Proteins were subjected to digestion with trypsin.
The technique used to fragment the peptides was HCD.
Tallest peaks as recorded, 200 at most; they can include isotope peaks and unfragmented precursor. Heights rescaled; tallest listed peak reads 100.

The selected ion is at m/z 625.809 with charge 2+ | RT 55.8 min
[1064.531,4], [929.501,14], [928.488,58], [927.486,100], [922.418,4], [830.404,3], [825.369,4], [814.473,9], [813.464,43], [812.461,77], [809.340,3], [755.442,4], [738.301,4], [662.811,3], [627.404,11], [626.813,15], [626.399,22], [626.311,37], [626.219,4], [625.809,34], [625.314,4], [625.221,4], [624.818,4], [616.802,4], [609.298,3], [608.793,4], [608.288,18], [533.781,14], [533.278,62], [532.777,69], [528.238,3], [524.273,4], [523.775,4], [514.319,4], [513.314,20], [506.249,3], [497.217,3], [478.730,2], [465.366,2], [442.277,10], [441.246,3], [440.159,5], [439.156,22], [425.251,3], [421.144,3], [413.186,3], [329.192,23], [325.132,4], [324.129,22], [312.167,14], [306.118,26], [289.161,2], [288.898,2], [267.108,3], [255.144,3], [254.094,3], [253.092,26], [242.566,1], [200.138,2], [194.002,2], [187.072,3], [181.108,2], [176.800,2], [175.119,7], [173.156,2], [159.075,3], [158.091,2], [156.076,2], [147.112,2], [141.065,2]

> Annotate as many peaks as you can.
y1 +R at 175.119; y3 +GP at 329.192; y4 +I at 442.277; y5 +A at 513.314; y7 +EL at 755.442; y8 +G at 812.461; y9 +D at 927.486; y10^2 +H at 532.777; b2 +GE at 187.072; b3 +H at 324.129; b4 +D at 439.156; b7 +GEL at 738.301; b8 +A at 809.340; b9 +I at 922.418; y1-17 at 158.091; y2-17 at 255.144; y3-17 at 312.167; y4-17 at 425.251; y10-18^2 at 523.775; b3-18 at 306.118; b4-18 at 421.144; a2 at 159.075; precursor-18^2 at 616.802; precursor^2 at 625.809; int HD at 253.092; int EH at 267.108; int HD isotope at 254.094; b3 isotope at 325.132; b4 isotope at 440.159; y5 isotope at 514.319; y10-18^2 isotope at 524.273; y10^2 isotope at 533.278; y10^2 2nd isotope at 533.781; precursor^2 isotope at 626.311; precursor^2 2nd isotope at 626.813; y8 isotope at 813.464; y8 2nd isotope at 814.473; y9 isotope at 928.488

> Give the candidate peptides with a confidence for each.
GEHDGELAIGPR
Certainty: 0.99
Alternative assignments: none in contention

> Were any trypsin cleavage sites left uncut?
Missed cleavages: none.